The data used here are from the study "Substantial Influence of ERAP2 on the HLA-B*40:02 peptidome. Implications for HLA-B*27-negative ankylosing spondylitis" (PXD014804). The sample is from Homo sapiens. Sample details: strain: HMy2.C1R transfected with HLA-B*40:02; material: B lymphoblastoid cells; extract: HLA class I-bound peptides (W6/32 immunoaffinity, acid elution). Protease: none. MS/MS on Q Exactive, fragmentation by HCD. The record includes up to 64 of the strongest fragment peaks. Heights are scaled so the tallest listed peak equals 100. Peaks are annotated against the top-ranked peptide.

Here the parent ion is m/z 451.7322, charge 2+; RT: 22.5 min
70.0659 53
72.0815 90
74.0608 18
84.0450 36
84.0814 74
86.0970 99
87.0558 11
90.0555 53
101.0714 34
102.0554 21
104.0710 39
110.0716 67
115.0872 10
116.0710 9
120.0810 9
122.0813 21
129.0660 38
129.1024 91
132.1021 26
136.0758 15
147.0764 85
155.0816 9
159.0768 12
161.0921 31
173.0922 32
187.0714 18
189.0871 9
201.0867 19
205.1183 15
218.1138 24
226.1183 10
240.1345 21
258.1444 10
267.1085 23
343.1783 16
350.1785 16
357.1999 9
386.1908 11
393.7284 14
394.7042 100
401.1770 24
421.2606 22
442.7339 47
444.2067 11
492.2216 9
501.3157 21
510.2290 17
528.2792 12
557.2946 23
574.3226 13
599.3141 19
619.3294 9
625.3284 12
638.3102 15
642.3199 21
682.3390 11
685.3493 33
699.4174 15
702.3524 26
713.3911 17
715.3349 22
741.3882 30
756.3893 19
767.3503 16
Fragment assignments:
| m/z | ion |
|---|---|
| 90.0555 | y1 |
| 147.0764 | y2 |
| 218.1138 | y3 |
| 258.1444 | b2 |
| 444.2067 | b4 |
| 557.2946 | b5 |
| 685.3493 | b6 |
| 343.1783 | b6²⁺ |
| 756.3893 | b7 |
| 129.0660 | y2-H2O |
| 240.1345 | b2-H2O |
| 442.7339 | precursor-H2O²⁺ |
| 84.0450 | imm. E-H2O |
| 84.0814 | imm. K-NH3 |
| 86.0970 | imm. L/I |
| 101.0714 | imm. Q |
| 102.0554 | imm. E |
Best hit: KEGEIQAGA (0.99)
Modified residues: none
Intensity explained: 36%
Cleavages seen: 6 of 8
Protein match: Cytoplasmic dynein 1 intermediate chain 2 (DYNC1I2, Q13409)
Residues: 255-263
Measured neutral mass: 901.450 Da
Order taken from the database: K1-E2, G3-E4